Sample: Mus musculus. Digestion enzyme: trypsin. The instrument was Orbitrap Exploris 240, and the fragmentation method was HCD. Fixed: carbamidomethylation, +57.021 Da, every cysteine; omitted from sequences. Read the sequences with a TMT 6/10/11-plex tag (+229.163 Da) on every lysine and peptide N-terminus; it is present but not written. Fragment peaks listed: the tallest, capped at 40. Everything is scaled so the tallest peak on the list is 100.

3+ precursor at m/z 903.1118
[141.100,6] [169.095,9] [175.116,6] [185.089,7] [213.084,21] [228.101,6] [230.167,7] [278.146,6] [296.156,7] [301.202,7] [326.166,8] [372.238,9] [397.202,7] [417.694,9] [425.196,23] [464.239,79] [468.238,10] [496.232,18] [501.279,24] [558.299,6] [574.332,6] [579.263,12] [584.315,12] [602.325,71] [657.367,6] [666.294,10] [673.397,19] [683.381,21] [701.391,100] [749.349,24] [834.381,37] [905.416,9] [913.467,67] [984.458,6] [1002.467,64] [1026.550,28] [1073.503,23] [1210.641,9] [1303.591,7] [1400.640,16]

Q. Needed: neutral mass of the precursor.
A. In daltons, 2706.314, from (m/z − 1.00728) × 3.

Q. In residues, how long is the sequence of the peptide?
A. Peptide length = 25 residues.

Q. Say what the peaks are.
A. 141.100 [int. AP-CO], 169.095 [int. AP], 175.116 [y1], 185.089 [int. PS], 213.084 [int. PD], 230.167 [whole tag], 278.146 [int. PPT-H2O], 296.156 [int. PPT], 301.202 [b1], 326.166 [int. PDL], 372.238 [b2], 417.694 [y8^2], 425.196 [int. PPTE], 464.239 [y4], 496.232 [int. PPTEA], 501.279 [b3], 574.332 [a4], 579.263 [y5], 584.315 [b4-H2O], 602.325 [b4], 666.294 [y6], 673.397 [a5], 683.381 [b5-H2O], 701.391 [b5], 749.349 [y15^2], 834.381 [y8], 905.416 [y9], 913.467 [b7], 984.458 [y10-H2O], 1002.467 [y10], 1026.550 [b8], 1073.503 [y11], 1210.641 [b10], 1303.591 [y13], 1400.640 [y14]

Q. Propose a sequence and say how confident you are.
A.
- AAETVPDLPSPPTEAPAPASN[Deamidated]TSTR (high, 99%)

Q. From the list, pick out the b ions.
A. b1, b2, b3, b4, b5, b7, b8 and b10.

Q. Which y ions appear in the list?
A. y1, y4, y5, y6, y8, y9, y10, y11, y13, y14 and y15.

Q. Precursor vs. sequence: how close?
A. The deviation from the calculated m/z of 903.1256 is -15.3 ppm.

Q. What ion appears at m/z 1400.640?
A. At m/z 1400.640 the ion is y14, which denotes the last 14 residues (PTEAPAPASNTSTR), charge 1+.